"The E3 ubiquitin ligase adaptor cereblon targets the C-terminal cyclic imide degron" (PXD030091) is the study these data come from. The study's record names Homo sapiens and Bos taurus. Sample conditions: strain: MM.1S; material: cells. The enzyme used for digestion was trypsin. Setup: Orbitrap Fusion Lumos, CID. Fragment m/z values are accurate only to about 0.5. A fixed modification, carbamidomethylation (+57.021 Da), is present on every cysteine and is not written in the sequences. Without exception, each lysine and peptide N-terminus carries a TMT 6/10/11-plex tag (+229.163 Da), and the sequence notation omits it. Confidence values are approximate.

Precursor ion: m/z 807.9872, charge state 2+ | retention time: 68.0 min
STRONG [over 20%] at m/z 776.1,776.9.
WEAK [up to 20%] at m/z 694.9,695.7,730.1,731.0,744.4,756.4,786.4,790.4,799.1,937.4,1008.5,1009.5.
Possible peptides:
- M[+15.9949]MVAGFKK: toss-up
- MM[+15.9949]VAGFKK: long shot
Same sequence; the site is what is uncertain.
Measured neutral mass: 1613.960 Da
Assigned peaks under the best match: none